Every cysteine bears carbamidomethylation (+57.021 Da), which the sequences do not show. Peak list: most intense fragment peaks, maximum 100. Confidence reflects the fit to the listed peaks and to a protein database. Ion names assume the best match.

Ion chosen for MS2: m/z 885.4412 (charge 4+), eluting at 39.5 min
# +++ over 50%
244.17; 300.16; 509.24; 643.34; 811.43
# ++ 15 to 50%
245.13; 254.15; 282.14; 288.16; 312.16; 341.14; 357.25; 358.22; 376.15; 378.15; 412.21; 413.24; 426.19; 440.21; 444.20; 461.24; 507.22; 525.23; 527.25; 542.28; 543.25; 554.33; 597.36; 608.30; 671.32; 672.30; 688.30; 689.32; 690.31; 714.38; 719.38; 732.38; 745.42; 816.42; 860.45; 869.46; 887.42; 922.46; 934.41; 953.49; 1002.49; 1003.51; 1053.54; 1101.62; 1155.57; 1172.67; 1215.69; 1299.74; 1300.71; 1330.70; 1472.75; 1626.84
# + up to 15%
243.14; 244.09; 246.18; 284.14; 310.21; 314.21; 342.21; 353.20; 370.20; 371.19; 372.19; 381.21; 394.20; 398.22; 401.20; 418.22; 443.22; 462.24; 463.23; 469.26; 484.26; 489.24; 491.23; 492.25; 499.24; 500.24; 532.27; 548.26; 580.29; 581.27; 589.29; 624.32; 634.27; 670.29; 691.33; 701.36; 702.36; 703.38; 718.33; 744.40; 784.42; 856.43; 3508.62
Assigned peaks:
811.43,y(8)
643.34,y(6)
509.24,b(5)-H2O
341.14,internal PQD
672.30,b(6)-H2O
527.25,b(5)
426.19,b(4)
440.21,internal PQDV
922.46,y(9)-NH3
690.31,b(6)
714.38,y(7)
934.41,b(8)
312.16,b(3)
461.24,y(9)-H2O++
608.30,internal PAPQDV
418.22,y(4)
401.20,y(4)-NH3
Top hit: [Delta:H(2)C(2)]-LGDNTYPFLLTFPDYLPCSVM[Oxidation]LQPAPQDVGK
Est. probability: 40%
Other contenders: another sequence or form, 60%
Precursor neutral mass: 3537.736 Da

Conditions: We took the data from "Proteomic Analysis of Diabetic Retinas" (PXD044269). The sample derives from Mus musculus. The study asks how diabetes changes the retinal proteome and O-glycoproteome in mice. Retinas from streptozotocin-induced diabetic and vehicle-treated control mice were taken 12 weeks after injection and analysed by global GeLC-MS/MS proteomics, with a separate O-glycan enriched workflow. Experimental condition: strain: C57BL/6J; material: retina; extract: global proteome (no glycan enrichment). The enzyme used for digestion was trypsin. Recorded with HCD fragmentation (instrument: LTQ Orbitrap Velos).